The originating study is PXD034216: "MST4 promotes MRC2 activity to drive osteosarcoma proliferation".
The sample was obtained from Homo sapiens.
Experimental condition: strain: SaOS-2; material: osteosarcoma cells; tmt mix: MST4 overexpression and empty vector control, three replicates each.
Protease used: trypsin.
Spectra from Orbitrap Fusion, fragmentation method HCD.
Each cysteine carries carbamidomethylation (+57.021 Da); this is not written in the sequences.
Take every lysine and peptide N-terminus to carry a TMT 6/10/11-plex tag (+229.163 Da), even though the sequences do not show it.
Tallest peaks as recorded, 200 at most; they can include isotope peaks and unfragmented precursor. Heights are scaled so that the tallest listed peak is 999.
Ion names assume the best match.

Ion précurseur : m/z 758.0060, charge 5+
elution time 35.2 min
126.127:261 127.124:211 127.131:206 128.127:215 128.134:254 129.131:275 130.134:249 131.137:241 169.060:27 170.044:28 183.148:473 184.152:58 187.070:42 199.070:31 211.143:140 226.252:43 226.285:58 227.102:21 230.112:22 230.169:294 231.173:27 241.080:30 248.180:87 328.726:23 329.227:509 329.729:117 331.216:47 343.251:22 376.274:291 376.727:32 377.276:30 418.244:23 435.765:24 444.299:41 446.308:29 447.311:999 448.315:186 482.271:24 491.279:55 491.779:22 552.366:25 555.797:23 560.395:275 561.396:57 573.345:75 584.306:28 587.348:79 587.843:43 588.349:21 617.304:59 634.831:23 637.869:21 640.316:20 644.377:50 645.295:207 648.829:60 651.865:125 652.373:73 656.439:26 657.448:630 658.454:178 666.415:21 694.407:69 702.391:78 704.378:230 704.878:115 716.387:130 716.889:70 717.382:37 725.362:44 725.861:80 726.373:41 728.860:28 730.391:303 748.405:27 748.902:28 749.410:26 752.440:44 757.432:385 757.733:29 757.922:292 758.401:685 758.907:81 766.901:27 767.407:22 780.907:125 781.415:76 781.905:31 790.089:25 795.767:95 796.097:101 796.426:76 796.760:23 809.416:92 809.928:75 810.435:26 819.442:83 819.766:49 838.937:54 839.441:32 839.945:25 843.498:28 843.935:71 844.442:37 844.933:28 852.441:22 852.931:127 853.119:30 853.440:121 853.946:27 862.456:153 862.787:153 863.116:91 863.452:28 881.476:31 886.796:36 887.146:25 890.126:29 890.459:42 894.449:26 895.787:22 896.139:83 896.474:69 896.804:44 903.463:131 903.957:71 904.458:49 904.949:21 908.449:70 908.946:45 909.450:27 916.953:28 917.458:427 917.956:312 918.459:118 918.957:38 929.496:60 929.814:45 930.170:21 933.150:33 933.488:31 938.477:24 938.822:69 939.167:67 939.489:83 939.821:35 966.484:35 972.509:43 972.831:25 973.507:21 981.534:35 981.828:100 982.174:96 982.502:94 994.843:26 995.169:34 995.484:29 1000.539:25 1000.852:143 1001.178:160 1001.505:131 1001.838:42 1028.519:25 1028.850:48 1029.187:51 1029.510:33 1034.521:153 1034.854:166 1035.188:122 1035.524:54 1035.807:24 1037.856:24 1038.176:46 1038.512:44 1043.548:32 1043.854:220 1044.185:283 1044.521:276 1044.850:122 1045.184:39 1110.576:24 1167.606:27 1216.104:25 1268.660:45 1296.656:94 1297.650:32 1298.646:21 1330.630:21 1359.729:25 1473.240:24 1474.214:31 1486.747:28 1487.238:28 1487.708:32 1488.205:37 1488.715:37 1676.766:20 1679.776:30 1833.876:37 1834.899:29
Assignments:
mz,ion
447.311,y2
657.448,y4
329.227,y4++
183.148,int PI-CO
917.458,b12++
917.956,b12++ M+1
730.391,int EENK
230.169,intact tag
376.274,y1
1044.185,b22+++ M+1
1044.521,b22+++ M+2
560.395,y3
129.131,reporter ion
126.127,reporter ion
128.134,reporter ion
130.134,reporter ion
131.137,reporter ion
1043.854,b22+++
128.127,reporter ion
127.124,reporter ion
127.131,reporter ion
448.315,y2 M+1
658.454,y4 M+1
1001.178,b21+++ M+1
862.787,b17+++ M+1
862.456,b17+++
1000.852,b21+++
211.143,int PI
1001.505,b21+++ M+2
716.387,b8++
852.931,b11++
651.865,b7++
780.907,b9++
1044.850,b22+++ M+3
918.459,b12++ M+2
329.729,y4++ M+1
796.097,b15+++ M+1
981.828,b20+++
795.767,b15+++
809.416,b10++
863.116,b17+++ M+2
896.139,b18+++
819.442,b16+++
587.348,b6++
702.391,b4
796.426,b15+++ M+2
781.415,b9++ M+1
573.345,b3
843.935,b11-H2O++
716.889,b8++ M+1
908.449,b12-H2O++
896.474,b18+++ M+1
938.822,b19+++
184.152,int PI-CO M+1
561.396,y3 M+1
331.216,b1
908.946,b12-H2O++ M+1
896.804,b18+++ M+2
1001.838,b21+++ M+3
187.070,int EG
444.299,b2
918.957,b12++ M+3
844.442,b11-H2O++ M+1
1833.876,b12
377.276,y1 M+1
863.452,b17+++ M+3
843.498,y6
169.060,int EG-H2O
231.173,intact tag M+1
909.450,b12-H2O++ M+2
552.366,int PPK
796.760,b15+++ M+3
230.112,int TQ
227.102,int EP
Peptide: TLEENKEEEGSEPPKAETQEGEPIAK
Match confidence: very high
PTMs: only the fixed ones; Molecular formula: C152[13C]16H273N35[15N]4O58; Monoisotopic mass: 3785.0030 Da; Precursor mass error: -2.5 ppm; Intensity explained: 62%; Backbone bonds with an ion: 22 of 25; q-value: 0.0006; Source protein: Peptidyl-prolyl cis-trans isomerase E (PPIE, Q9UNP9); Position in protein: 109-134; Taxon: Homo sapiens